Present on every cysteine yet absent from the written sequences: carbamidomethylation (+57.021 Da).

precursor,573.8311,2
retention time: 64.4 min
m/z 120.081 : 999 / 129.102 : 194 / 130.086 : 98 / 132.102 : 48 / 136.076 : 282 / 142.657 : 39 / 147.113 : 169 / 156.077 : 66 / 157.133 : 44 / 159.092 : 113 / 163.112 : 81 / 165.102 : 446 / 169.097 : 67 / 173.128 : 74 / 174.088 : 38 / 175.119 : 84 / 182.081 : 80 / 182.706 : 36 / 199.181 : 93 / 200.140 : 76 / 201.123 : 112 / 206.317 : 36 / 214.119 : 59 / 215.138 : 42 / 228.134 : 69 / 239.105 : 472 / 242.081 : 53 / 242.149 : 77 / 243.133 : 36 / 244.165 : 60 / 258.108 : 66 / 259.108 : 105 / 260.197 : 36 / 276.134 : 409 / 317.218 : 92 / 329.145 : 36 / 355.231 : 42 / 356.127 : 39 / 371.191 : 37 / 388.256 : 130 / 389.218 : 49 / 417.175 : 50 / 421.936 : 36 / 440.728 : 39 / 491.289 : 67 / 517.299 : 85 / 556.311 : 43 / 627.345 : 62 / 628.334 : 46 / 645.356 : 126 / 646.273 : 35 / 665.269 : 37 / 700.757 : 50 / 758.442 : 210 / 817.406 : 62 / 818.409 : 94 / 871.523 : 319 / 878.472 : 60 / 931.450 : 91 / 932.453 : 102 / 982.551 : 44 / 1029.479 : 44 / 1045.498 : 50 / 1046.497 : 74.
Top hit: FQLLQEAGIK (99%)
Modified residues: none; Formula: C53H87N13O15; Error: +2.8 ppm; Intensity explained: 49%; Bond coverage: 8 of 9; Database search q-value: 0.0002; Measured neutral mass: 1145.648 Da; Order taken from the database: F1-Q2
Fragment annotation:
ion	m/z
imm(F)	120.081
y1-H2O	129.102
y1-NH3	130.086
y1	147.113
int. QL	242.149
int. QE	258.108
b2-NH3	259.108
y2	260.197
b2	276.134
y3	317.218
int. QEA	329.145
int. QLL	355.231
int. LQE	371.191
y4	388.256
b3	389.218
y9-H2O²⁺	491.289
y5	517.299
y6-H2O	627.345
y6-NH3	628.334
y6	645.356
y7	758.442
y8	871.523

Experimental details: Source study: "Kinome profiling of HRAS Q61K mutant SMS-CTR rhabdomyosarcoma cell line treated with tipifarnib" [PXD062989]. The biological material was derived from Homo sapiens. The sample: strain: SMS-CTR; material: rhabdomyosarcoma cell line; genotype: HRAS Q61K mutant; extract: multiplexed kinase inhibitor bead enrichment. Protease used: trypsin. Fragmentation by HCD; spectra measured on Q Exactive HF.